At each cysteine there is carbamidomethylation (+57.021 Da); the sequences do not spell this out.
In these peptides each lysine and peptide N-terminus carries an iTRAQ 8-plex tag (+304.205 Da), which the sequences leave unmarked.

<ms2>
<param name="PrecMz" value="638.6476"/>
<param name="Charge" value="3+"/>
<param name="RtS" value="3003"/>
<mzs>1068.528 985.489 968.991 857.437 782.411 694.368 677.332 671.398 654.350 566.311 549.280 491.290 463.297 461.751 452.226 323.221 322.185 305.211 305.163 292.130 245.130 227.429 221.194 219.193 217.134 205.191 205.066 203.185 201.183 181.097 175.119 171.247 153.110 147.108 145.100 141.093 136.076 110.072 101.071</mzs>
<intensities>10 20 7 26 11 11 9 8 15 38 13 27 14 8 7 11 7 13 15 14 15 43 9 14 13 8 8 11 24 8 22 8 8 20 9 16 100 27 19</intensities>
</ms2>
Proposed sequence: WYQM(+15.99)GAYQPFFR
P(correct): 0.99
PTMs: oxidation on M4; Matched intensity: 64%; Cleavages seen: 9 of 11; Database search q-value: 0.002; Measured neutral mass: 1912.921 Da; Stretches of unproven order: G5-A6, P9-F10
Peak identities: 136.08 Y immonium | 566.31 y4 | 491.29 b1 | 857.44 y6 | 175.12 y1 | 985.49 y8 | 101.07 Q immonium | 654.35 b2 | 245.13 internal PF | 305.16 y2-NH3 | 463.30 a1 | 292.13 internal YQ | 549.28 y4-NH3 | 305.21 tag ion | 217.13 internal PF-CO | 694.37 y5 | 782.41 b3 | 1068.53 y9-CH4SO | 677.33 y5-NH3 | 205.07 internal M(+15.99)G | 452.23 y3-NH3 | 322.19 y2

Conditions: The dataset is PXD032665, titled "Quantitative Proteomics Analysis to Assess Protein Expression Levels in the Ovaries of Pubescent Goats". Origin (species): Capra hircus. Recorded for this sample: strain: Anhui white goat; material: ovary; itraq mix: prepubertal and pubertal ovaries. Protease for the digest: trypsin. What were the spectra measured on? Q Exactive HF.